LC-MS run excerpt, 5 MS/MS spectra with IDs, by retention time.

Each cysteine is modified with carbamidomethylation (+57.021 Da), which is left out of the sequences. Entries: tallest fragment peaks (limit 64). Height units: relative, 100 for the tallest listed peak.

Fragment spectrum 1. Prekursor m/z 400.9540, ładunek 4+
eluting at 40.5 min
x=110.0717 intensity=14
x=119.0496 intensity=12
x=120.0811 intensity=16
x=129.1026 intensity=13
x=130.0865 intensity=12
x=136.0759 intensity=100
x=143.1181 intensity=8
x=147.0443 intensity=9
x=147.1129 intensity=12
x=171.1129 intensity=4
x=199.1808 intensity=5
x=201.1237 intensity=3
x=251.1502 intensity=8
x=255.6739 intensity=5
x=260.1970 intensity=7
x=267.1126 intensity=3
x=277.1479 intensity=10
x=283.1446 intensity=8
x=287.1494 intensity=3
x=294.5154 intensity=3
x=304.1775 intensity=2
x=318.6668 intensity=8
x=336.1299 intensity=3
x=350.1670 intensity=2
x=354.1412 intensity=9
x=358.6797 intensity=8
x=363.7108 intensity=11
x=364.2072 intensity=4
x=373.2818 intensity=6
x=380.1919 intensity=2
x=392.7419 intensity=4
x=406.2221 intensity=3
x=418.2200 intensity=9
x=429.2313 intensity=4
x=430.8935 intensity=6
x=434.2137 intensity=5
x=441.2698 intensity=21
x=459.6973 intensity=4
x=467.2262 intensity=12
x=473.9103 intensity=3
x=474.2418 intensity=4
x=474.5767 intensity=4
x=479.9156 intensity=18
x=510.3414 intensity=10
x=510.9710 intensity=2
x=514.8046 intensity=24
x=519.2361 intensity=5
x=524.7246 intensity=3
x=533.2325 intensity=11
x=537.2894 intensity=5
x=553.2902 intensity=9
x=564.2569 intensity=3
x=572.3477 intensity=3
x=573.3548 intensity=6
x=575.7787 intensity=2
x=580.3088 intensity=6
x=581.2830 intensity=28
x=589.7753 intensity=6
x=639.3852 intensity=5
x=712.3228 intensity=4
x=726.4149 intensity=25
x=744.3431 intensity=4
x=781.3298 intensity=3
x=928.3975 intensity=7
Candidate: YFRNYMSEHLLK
ID confidence: 0.99
Elemental formula: C74H109N19O19S
Assigned peaks: Imm-H = 110.07, Imm-F = 120.08, y(1)-H2O = 129.10, y(1)-NH3 = 130.09, Imm-Y = 136.08, y(1) = 147.11, int(HL) = 251.15, y(4)^2 = 255.67, y(2) = 260.20, a(2) = 283.14, int(FR) = 304.18, int(SEH-H2O) = 336.13, int(SEH) = 354.14, y(6)^2 = 363.71, y(3) = 373.28, int(EHL) = 380.19, int(FRN) = 418.22, y(7)^2 = 429.23, y(10)^3 = 430.89, int(RNY) = 434.21, int(SEHL) = 467.23, y(11)^3 = 479.92, y(4) = 510.34, a(4) = 553.29, b(4)-NH3 = 564.26, b(4) = 581.28, y(5) = 639.39, y(6) = 726.41, b(5) = 744.34

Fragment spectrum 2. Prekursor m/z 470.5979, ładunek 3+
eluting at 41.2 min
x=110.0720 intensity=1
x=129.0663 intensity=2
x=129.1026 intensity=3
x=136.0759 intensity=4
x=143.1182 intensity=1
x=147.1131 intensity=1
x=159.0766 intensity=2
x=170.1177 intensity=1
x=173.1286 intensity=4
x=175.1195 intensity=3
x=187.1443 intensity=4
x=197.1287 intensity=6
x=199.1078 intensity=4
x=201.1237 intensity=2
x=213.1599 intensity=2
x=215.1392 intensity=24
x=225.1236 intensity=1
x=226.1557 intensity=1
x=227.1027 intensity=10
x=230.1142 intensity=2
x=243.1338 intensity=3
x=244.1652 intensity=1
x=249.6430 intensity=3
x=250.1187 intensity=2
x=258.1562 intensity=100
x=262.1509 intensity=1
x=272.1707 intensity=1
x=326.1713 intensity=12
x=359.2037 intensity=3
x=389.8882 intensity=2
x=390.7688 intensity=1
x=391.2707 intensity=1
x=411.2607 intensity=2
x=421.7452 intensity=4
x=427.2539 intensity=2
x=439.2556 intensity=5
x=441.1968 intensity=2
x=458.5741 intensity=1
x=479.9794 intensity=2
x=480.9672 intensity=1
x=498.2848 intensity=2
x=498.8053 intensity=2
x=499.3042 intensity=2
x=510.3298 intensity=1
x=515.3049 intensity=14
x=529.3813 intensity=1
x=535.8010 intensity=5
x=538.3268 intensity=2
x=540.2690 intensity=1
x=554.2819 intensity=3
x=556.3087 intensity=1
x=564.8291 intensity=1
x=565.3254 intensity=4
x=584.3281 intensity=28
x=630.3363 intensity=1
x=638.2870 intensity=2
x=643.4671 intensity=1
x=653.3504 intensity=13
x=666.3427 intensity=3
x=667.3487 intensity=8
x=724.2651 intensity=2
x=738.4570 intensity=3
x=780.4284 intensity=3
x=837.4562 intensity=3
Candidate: EIPEVLVDPRSR
ID confidence: 0.99
Elemental formula: C61H104N18O20
Assigned peaks: y(1) = 175.12, int(PE-CO) = 199.11, int(VL) = 213.16, a(2) = 215.14, b(2)-H2O = 225.12, int(PE) = 227.10, b(2) = 243.13, y(4)-NH3^2 = 249.64, y(4)^2 = 258.16, y(2) = 262.15, int(PEV) = 326.17, y(10)^3 = 389.89, y(7)^2 = 421.75, int(VLVD) = 427.25, int(IPEV) = 439.26, y(4) = 515.30, y(9)^2 = 535.80, int(PEVLV) = 538.33, y(10)^2 = 584.33, y(5) = 630.34, int(PEVLVD) = 653.35

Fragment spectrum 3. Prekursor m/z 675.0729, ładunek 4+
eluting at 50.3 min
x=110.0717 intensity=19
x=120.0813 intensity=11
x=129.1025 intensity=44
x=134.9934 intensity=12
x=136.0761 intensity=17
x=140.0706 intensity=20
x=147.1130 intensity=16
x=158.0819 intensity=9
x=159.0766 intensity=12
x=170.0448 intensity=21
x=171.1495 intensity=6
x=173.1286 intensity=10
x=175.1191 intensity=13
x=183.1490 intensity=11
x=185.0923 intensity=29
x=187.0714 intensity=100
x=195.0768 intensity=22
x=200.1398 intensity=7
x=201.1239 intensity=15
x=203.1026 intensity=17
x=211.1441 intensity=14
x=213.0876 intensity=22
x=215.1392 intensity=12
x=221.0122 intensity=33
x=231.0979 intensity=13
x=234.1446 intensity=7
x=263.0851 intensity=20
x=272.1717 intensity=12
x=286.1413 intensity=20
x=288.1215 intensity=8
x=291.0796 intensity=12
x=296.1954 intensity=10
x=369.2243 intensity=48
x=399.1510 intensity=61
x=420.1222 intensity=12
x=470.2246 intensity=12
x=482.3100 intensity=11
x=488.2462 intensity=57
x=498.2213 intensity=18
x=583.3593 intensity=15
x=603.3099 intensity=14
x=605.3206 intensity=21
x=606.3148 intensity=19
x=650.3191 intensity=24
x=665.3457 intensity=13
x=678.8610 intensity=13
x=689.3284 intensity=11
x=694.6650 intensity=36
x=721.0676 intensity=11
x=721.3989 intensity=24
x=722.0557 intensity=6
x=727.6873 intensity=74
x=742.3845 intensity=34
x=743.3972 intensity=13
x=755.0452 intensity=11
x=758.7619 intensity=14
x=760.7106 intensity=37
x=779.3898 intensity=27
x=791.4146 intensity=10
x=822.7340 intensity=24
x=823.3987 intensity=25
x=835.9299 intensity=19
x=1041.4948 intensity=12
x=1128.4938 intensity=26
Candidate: ETGEVVDCHLSDMLQQLHSVNASK
ID confidence: 0.90
Elemental formula: C111H181N33O41S2
Assigned peaks: Imm-H = 110.07, y(1)-H2O = 129.10, y(1) = 147.11, a(2) = 203.10, b(2)-H2O = 213.09, b(2) = 231.10, y(2) = 234.14, int(GEV) = 286.14, b(3) = 288.12, b(4)-H2O = 399.15, b(5)-H2O = 498.22, y(16)^3 = 603.31, y(6) = 605.32, y(7) = 742.38, y(14)^2 = 779.39, y(15)^2 = 835.93

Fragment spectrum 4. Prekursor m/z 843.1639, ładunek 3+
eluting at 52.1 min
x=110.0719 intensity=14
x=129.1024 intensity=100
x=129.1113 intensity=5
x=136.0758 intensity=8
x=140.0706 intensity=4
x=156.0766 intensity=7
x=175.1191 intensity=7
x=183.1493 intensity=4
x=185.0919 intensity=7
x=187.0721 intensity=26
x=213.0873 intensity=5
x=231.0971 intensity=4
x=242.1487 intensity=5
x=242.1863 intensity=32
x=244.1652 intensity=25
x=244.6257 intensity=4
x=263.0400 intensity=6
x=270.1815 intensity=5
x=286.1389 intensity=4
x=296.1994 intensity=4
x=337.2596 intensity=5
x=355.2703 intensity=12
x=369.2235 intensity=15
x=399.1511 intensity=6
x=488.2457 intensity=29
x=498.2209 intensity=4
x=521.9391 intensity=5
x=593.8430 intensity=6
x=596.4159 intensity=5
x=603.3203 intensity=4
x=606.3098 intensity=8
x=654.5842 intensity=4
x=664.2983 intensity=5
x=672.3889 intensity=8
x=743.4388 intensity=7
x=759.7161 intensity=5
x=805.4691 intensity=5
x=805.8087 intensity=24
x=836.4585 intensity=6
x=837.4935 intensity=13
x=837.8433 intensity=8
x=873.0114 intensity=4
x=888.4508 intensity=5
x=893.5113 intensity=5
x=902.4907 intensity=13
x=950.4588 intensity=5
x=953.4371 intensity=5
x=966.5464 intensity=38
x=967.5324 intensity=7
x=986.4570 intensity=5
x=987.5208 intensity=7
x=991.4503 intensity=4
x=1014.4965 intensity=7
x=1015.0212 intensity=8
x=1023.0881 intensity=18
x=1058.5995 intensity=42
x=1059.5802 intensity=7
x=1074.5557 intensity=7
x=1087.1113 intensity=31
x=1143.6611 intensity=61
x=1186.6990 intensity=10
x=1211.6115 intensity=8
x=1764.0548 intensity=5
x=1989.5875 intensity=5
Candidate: LKLGAIFLEGVTVKGVTQVTTQPK
ID confidence: 0.90
Elemental formula: C116H199N29O33
Assigned peaks: y(1)-H2O = 129.10, int(EG) = 187.07, int(LGA) = 242.15, b(2) = 242.19, y(2) = 244.17, int(EGV) = 286.14, b(3)-H2O = 337.26, b(3) = 355.27, y(11)^2 = 593.84, b(6) = 596.42, y(14)^2 = 743.44, y(23)^3 = 805.47, y(16)^2 = 836.46, parent-NH3^3 = 837.49, y(8) = 902.49, y(18)^2 = 966.55, y(19)^2 = 1023.09, y(10) = 1058.60, y(21)^2 = 1087.11, y(22)^2 = 1143.66, y(11) = 1186.70

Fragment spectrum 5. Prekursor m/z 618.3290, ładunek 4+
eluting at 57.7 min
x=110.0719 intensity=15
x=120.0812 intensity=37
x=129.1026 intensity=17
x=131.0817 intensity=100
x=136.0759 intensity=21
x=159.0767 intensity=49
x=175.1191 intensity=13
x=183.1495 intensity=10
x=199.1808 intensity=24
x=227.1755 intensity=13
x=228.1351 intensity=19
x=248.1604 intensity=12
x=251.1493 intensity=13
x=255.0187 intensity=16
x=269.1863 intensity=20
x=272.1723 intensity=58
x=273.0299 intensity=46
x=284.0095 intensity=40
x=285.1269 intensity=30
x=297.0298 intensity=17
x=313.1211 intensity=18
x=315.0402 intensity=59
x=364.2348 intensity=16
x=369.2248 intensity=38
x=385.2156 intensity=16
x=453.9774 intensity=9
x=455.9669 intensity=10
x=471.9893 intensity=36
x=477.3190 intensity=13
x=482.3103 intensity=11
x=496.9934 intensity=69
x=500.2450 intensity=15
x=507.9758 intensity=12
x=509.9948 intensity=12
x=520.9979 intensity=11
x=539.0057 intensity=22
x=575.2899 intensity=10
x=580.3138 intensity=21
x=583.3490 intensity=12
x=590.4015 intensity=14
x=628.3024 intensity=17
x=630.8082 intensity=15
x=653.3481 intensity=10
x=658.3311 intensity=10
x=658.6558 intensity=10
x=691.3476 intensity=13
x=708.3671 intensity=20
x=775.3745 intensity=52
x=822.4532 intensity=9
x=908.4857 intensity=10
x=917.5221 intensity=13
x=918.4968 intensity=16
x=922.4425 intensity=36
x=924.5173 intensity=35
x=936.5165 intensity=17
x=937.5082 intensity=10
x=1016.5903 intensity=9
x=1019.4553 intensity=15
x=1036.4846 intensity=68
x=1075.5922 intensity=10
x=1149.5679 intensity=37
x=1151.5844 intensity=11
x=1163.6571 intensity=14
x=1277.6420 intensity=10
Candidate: SAIILHLSNGSVQINFFQDHTK via the M+1 peak
ID confidence: 0.90
Elemental formula: C111H173N31O33
Assigned peaks: Imm-H = 110.07, Imm-F = 120.08, y(1)-H2O = 129.10, a(2) = 131.08, b(2) = 159.08, y(2) = 248.16, int(ILH) = 364.23, y(3) = 385.22, int(IILH) = 477.32, y(4) = 500.25, y(9)^2 = 575.29, y(5) = 628.30, y(10)-NH3^2 = 630.81, y(6) = 775.37, y(7) = 922.44, y(8)-NH3 = 1019.46, y(8) = 1036.48, b(11)-H2O = 1075.59, y(9) = 1149.57

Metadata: Sample organism: Homo sapiens. The enzyme used for digestion was trypsin. These are HCD spectra.